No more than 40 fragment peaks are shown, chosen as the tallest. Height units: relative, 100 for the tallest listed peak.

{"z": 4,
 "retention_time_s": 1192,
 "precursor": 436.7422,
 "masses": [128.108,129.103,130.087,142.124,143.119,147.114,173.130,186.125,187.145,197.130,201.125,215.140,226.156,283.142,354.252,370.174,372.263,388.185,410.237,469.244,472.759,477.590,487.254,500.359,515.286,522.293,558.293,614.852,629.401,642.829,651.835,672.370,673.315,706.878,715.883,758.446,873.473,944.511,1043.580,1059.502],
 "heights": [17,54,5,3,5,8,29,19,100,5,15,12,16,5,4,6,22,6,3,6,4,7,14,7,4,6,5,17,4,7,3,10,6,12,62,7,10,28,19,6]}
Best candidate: VTISDGKVADEEKPKK 0.99
Precursor mass error: -1.0 ppm
Backbone bonds with an ion: 12 of 15
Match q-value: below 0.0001
Observed mass: 1742.940 Da
Ion assignments:
187.145: internal-TI-28
715.883: y_13(2+)
129.103: y_1-18
173.130: a_2
944.511: y_8
372.263: y_3
186.125: internal-GK
1043.580: y_9
614.852: y_11(2+)
226.156: internal-KP
201.125: b_2
215.140: internal-TI
706.878: y_13-18(2+)
873.473: y_7
672.370: y_12(2+)
147.114: y_1
758.446: y_6
500.359: y_4
477.590: y_13(3+)
388.185: internal-SDGK
522.293: y_9(2+)
197.130: internal-TI-18
130.087: y_1-17
354.252: y_3-18
629.401: y_5
472.759: y_8(2+)
515.286: y_14(3+)
410.237: y_11(3+)

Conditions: Digest: trypsin. Instrument: Orbitrap Exploris 480, HCD.